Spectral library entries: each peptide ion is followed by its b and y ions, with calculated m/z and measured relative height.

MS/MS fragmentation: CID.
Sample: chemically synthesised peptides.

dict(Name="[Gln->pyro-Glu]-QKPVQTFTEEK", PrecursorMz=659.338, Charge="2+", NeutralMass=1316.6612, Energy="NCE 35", mz=np.array([240.134,276.155,337.187,405.198,436.255,506.246,539.774,564.314,653.314,665.362,754.362,812.430,882.420,913.478,981.489,1042.520,1078.542,1171.563]), i=np.array([260,140,30,30,170,150,579,90,70,10,579,40,480,30,110,220,999,100]), ion=["b2","y2","b3","y3","b4","y4","y9^2","b5","y5","b6","y6","b7","y7","b8","y8","b9","y9","b10"])

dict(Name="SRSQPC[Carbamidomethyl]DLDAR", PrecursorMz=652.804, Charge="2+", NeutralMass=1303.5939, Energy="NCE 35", mz=np.array([246.156,459.231,474.267,589.294,831.341,846.377,944.425,1059.452,1061.468,1130.490]), i=np.array([529,40,180,40,350,100,20,999,60,30]), ion=["y2","b4","y4","y5","b7","y7","b8","b9","y9","b10"])

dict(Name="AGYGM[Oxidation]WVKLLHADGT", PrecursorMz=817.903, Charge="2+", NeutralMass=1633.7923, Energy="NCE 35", mz=np.array([363.151,427.740,496.186,500.210,613.294,636.832,643.832,672.350,682.265,726.378,729.864,753.874,758.374,781.334,782.385,854.473,909.429,953.541,1022.513,1135.597,1139.621,1272.656,1286.656,1343.678]), i=np.array([30,15,45,418,179,447,45,358,89,313,999,179,656,194,89,373,60,209,149,552,194,134,15,30]), ion=["y4","y8^2","b5","y5","y6","b11^2","y11^2","b12^2","b6","y7","b13^2","y13^2","b14^2","b7","y14^2","y8","b8","y9","b9","b10","y10","b11","y11","y12"])

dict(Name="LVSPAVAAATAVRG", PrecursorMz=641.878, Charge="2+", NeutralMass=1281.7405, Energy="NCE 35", mz=np.array([213.160,232.140,300.192,331.209,358.706,397.245,402.246,408.240,443.759,468.282,492.285,503.294,535.801,567.350,574.331,585.336,604.362,645.368,709.424,716.405,780.461,815.473,881.509,886.510,952.546,983.563,1051.615,1070.595]), i=np.array([105,58,174,81,12,116,139,23,23,116,685,279,987,779,279,151,999,46,93,569,163,151,105,81,81,523,58,523]), ion=["b2","y2","b3","y3","y8^2","b4","y4","y9^2","y10^2","b5","y11^2","y5","y12^2","b6","y6","y13^2","b13^2","y7","b8","y8","b9","y9","b10","y10","b11","y11","b12","y12"])

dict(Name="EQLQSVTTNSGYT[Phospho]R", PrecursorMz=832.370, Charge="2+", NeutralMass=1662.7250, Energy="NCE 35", mz=np.array([258.108,356.133,371.193,439.674,499.251,539.732,576.218,586.283,647.277,663.250,685.352,703.819,777.293,786.399,878.340,887.447,979.388,1001.490,1078.456,1088.522,1165.489,1293.547,1308.607,1406.631]), i=np.array([50,30,40,20,40,80,130,30,50,210,220,160,210,40,230,30,999,40,120,30,320,30,10,30]), ion=["b2","y2","b3","y7^2","b4","y9^2","y4","b5","y11^2","y5","b6","y12^2","y6","b7","y7","b8","y8","b9","y9","b10","y10","y11","b12","y12"])

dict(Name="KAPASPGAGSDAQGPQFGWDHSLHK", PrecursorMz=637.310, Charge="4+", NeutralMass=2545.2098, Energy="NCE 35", mz=np.array([200.139,305.171,311.177,327.163,340.690,368.229,369.201,412.717,451.223,455.261,461.730,470.230,490.241,505.749,512.916,536.595,552.314,563.775,569.778,574.938,598.289,603.948,609.336,621.347,622.955,627.804,676.331,680.373,697.993,704.841,727.003,737.394,768.871,783.033,784.379,800.709,804.389,806.712,824.426,861.903,905.419,905.929,933.930,939.453,969.448,997.959,1010.490]), i=np.array([20,30,30,40,80,30,60,100,30,150,50,180,20,350,80,70,30,20,300,90,120,160,150,20,230,10,270,140,320,999,40,80,589,90,20,140,400,90,40,400,220,70,340,50,20,50,50]), ion=["b2","b7^2","y5^2","y8^3","b8^2","b4","b9^2","b10^2","y11^3","b5","y7^2","b11^2","y8^2","b12^2","y13^3","y14^3","b6","y9^2","b13^2","y15^3","b14^2","y16^3","b7","y5","y17^3","y10^2","y11^2","b8","y20^3","y12^2","y21^3","b9","y13^2","y23^3","b17^2","b24^3","y14^2","y24^3","b10","y15^2","y16^2","b19^2","y17^2","b11","y18^2","y19^2","b12"])

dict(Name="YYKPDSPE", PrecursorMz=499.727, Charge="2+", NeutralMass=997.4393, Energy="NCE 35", mz=np.array([245.113,327.134,332.145,377.674,418.195,426.200,447.172,455.229,544.225,667.309,672.320,754.341,835.383]), i=np.array([320,290,70,20,60,190,20,140,230,80,999,330,90]), ion=["y2","b2","y3","b6^2","y7^2","b7^2","y4","b3","y5","b5","y6","b6","y7"])

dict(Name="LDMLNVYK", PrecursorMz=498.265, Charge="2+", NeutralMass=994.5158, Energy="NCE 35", mz=np.array([147.113,229.118,310.176,360.159,384.210,409.245,473.243,523.287,587.286,636.372,686.354,767.412,849.417,882.439]), i=np.array([20,340,150,90,70,50,70,290,20,320,40,999,60,180]), ion=["y1","b2","y2","b3","y6^2","y3","b4","y4","b5","y5","b6","y6","b7","y7"])

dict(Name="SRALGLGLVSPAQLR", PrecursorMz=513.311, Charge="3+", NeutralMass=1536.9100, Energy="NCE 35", mz=np.array([175.119,243.145,244.140,288.203,292.679,315.178,328.198,336.195,384.740,385.730,416.262,428.262,434.274,442.272,470.782,477.790,485.283,487.299,526.317,527.324,555.835,561.835,584.352,598.367,612.377,625.864,647.896,655.389,671.383,682.406,725.946,768.473,770.452,867.541,954.573]), i=np.array([30,20,10,30,270,10,20,360,320,210,30,80,999,100,50,879,140,100,30,30,50,20,609,50,40,40,90,210,799,60,30,230,180,200,60]), ion=["y1","b5^2","b2","y2","y5^2","b3","b7^2","y6^2","b8^2","y7^2","y3","b4","b9^2","y8^2","y9^2","b10^2","b5","y4","b11^2","y10^2","y11^2","b12^2","y5","b6","y12^2","b13^2","y13^2","b7","y6","b14^2","y14^2","b8","y7","b9","b10"])

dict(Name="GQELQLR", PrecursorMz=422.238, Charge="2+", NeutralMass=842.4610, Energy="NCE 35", mz=np.array([175.119,186.087,288.203,315.130,393.727,416.262,428.214,529.346,556.273,658.388,669.357]), i=np.array([85,404,191,202,21,202,42,393,85,999,85]), ion=["y1","b2","y2","b3","y6^2","y3","b4","y4","b5","y5","b6"])

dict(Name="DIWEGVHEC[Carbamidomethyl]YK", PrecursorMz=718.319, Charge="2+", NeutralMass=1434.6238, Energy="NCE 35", mz=np.array([229.118,310.176,368.658,415.198,446.703,470.207,511.224,544.240,599.249,601.262,604.264,660.806,700.330,736.308,835.377,837.389,892.398,966.432,1021.441,1126.462,1207.520,1289.526]), i=np.array([20,40,20,90,40,170,40,100,260,90,999,300,140,549,120,170,999,140,460,80,220,110]), ion=["b2","y2","y5^2","b3","y7^2","y3","y8^2","b4","y4","b5","y9^2","y10^2","b6","y5","y6","b7","y7","b8","y8","b9","y9","b10"])